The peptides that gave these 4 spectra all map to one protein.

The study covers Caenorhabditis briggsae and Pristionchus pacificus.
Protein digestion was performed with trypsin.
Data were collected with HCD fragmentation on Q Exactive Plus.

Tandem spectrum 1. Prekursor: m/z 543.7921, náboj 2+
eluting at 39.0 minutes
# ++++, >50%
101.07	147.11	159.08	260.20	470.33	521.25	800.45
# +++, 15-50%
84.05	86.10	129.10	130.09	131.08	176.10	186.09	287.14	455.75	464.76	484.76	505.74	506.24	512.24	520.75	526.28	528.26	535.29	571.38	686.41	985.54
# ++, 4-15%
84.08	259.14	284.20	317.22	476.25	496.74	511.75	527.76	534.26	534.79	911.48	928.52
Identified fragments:
147.11: y1
260.20: y2
470.33: y4
571.38: y5
686.41: y6
800.45: y7
928.52: y8
464.76: y8^2
985.54: y9
159.08: b2
287.14: b3
129.10: y1-18
130.09: y1-17
911.48: y8-17
455.75: y8-18^2
484.76: y9-17^2
131.08: a2
259.14: a3
534.79: precursor-18^2
535.29: precursor-17^2
186.09: GQ internal
84.05: Imm-Q-17
84.08: Imm-K-17
86.10: Imm-L/I
101.07: Imm-Q
Sequence: TGQNDTPILK (confident)

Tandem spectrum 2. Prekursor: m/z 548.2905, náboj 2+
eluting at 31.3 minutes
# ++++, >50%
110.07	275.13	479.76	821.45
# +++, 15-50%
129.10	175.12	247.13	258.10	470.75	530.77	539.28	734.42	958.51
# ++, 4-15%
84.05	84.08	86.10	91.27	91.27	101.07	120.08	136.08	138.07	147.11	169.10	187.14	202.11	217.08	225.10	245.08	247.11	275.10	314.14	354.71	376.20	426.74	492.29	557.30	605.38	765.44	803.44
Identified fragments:
175.12: y1
492.29: y4
605.38: y5
734.42: y6
821.45: y7
958.51: y8
479.76: y8^2
275.13: b2
376.20: y3-17
803.44: y7-18
470.75: y8-18^2
247.13: a2
539.28: precursor-18^2
217.08: SE internal
225.10: HS internal
84.05: Imm-E-18
86.10: Imm-L/I
110.07: Imm-H
120.08: Imm-F
Sequence: HHSEIVFAR (confident)

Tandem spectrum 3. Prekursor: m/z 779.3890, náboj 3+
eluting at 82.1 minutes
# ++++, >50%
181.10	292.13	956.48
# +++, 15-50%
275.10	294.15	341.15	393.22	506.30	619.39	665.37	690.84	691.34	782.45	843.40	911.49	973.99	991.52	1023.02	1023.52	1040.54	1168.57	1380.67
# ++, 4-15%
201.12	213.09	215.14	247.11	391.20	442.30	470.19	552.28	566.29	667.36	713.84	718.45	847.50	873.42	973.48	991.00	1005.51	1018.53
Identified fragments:
294.15: y2
393.22: y3
506.30: y4
619.39: y5
782.45: y6
911.49: y7
1040.54: y8
1380.67: y11
690.84: y11^2
873.42: y14^2
973.48: y16^2
1023.02: y17^2
292.13: b2
391.20: b3
843.40: b7
956.48: b8
1168.57: b10
442.30: y4-64
718.45: y6-64
847.50: y7-64
275.10: b2-17
201.12: SI internal
213.09: PD internal
341.15: PDQ internal
470.19: PDQE internal
691.34: y11^2 iso1
973.99: y16^2 iso1
1023.52: y17^2 iso1
Sequence: YQVSIHDLPDQEEYLLVM(+15.99)K (confident)

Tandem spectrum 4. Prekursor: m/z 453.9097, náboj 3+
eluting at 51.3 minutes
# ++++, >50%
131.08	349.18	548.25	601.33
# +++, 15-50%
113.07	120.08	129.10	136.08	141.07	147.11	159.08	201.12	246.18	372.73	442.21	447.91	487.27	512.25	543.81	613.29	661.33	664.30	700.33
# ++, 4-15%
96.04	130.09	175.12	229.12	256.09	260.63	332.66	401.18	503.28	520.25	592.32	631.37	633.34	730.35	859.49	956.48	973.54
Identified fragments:
147.11: y1
246.18: y2
503.28: y4
631.37: y5
372.73: y6^2
859.49: y7
973.54: y8
487.27: y8^2
543.81: y9^2
601.33: y10^2
159.08: b2
129.10: y1-18
130.09: y1-17
592.32: y10-18^2
141.07: b2-18
256.09: b3-18
131.08: a2
447.91: precursor-18^3
201.12: DL-28 internal
229.12: DL internal
Sequence: GTDLNDLKQEVK (confident)

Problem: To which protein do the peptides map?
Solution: Sodium/potassium-transporting ATPase subunit alpha (WBGene00102400, A0A2A6CRG1, Pristionchus pacificus).

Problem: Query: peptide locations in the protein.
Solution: GTDLNDLKQEVK (19-30), TGQNDTPILK (429-438), YQVSIHDLPDQEEYLLVMK (482-500), HHSEIVFAR (676-684).

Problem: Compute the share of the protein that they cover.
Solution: 50/1015 residues (5%).